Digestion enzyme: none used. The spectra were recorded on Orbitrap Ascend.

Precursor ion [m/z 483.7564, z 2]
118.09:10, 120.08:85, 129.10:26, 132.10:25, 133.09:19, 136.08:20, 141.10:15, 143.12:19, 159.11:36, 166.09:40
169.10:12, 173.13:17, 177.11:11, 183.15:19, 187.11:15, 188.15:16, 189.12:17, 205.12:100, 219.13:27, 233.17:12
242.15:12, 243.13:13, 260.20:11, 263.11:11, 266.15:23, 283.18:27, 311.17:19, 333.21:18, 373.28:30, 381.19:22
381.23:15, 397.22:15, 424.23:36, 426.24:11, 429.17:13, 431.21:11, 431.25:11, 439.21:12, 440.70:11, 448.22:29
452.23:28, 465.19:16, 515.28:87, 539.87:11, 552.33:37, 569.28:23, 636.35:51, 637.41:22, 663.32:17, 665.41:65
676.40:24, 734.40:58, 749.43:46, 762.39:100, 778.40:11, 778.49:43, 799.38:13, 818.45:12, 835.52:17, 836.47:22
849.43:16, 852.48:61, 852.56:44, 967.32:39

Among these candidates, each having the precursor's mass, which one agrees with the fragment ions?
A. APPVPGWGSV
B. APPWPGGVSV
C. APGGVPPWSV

APPWPGGVSV, labeled B. The number of matched b and y ions is 7 for A, 9 for B and 5 for C.

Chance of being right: 0.99
Assignments: 118.09 y1; 141.10 a2; 169.10 b2; 187.11 y2-H2O; 205.12 y2; 266.15 b3; 311.17 int PGGV; 381.19 int PPW; 424.23 a4; 452.23 b4; 515.28 y6; 663.32 b7; 734.40 a8; 762.39 b8; 849.43 b9